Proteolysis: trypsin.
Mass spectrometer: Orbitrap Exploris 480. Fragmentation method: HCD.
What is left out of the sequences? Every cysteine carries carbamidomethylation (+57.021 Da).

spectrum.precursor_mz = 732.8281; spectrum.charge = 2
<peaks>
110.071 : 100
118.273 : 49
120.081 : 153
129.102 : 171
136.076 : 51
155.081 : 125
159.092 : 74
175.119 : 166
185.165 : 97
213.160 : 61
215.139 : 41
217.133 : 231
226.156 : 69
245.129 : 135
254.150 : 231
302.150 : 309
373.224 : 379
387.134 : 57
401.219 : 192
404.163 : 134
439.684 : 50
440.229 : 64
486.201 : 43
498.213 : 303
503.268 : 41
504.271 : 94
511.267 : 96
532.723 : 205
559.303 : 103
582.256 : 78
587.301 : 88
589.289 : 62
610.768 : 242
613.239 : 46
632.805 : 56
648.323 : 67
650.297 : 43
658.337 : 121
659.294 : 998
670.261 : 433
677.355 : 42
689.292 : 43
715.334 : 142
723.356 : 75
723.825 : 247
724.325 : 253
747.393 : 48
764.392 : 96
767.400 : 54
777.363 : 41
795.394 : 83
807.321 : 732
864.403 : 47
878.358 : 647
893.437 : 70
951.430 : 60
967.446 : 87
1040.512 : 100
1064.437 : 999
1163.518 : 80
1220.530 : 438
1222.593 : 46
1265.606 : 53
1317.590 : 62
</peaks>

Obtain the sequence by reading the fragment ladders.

The precursor, m/z 732.8281 with charge state 2+, has neutral mass 1463.642 Da.

y ladder as read from the C-terminus, with water plus a proton (19.018) as the base:
y1 175.119: +156.101 = R
y3 498.213: +323.094 = possibly C(+57.02) + Y (order not shown)
y4 613.239: +115.026 = D
y5 670.261: +57.022 = G
y6 807.321: +137.060 = H
y7 878.358: +71.037 = A
y8 1064.437: +186.079 = W
y 1220.530: +156.093 = possibly R, or G + V (order not shown)
y 1317.590: +97.060 = P
Whole peptide (MH+) minus the last y ion: 147.06 = F

Reading the b ions from the N-terminus, with a proton (1.007) as the start:
b2 245.129: +244.122 = possibly F + P, or L/I + M (order not shown)
b3 302.150: +57.021 = G
b4 401.219: +99.069 = V
b5 587.301: +186.082 = W
b6 658.337: +71.036 = A
b7 795.394: +137.057 = H
b9 967.446: +172.052 = possibly D + G (order not shown)
From the last b ion to the whole peptide (MH+ - H2O): 479.19 = residues left unassigned

The steps fix FPGVWAHGD{323.094}R, where a mass stands for residues that they leave open.

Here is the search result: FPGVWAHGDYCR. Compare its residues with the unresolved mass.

323.094 Da is YC(cam), whose residues add up to 323.094.
Peptide mass: 1463.640 Da (calculated).

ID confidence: 0.99
Marked peaks: y1 (175.119), y3 (498.213), y4 (613.239), y5 (670.261), y6 (807.321), y6^2+ (404.163), y7 (878.358), y7^2+ (439.684), y8 (1064.437), y8^2+ (532.723), y9^2+ (582.256), y10 (1220.530), y10^2+ (610.768), y11 (1317.590), y11^2+ (659.294), b2 (245.129), b3 (302.150), b4 (401.219), b5 (587.301), b6 (658.337), b7 (795.394), b9 (967.446), a2 (217.133), a4 (373.224), a5 (559.303), a7 (767.400), precursor-18^2+ (723.825), PG internal (155.081), PGV internal (254.150), PGVW internal (440.229), PGVWA internal (511.267), PGVWAH internal (648.323), imm. H (110.071), imm. F (120.081), imm. Y (136.076), imm. W (159.092), precursor-18^2+ 13C (724.325)